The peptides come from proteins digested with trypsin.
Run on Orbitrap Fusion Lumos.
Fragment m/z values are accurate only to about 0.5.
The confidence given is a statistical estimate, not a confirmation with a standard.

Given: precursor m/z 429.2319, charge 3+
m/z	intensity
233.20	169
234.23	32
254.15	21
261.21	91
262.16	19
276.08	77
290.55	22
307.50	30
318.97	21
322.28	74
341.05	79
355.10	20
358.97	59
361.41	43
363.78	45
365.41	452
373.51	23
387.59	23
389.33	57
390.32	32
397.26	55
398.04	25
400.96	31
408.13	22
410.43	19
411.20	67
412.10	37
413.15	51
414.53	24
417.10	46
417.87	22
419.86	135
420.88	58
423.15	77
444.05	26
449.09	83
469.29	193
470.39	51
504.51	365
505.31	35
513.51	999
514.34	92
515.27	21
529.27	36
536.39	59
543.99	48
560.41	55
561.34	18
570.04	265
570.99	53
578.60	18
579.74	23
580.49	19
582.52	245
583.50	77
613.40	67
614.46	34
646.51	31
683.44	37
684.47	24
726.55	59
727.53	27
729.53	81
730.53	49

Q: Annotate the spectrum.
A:
y5 613.40
y6 +I 726.55
y8^2 +AV 449.09
y9^2 +E 513.51
y10^2 +L 570.04
b2 +FL 261.21
b5 +EAV 560.41
y9-H2O^2 504.51
a2 233.20
b5 iso1 561.34
y5 iso1 614.46
y6 iso1 727.53

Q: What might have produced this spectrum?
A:
1. FLEAVIEEHAK: very strong, 98%

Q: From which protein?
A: Uncharacterized protein CYP781B1 (CYP781B1, D8S8K1), residues 196 to 206 (not unique: other genes encoding it, 1).

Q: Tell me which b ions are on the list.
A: b2 and b5.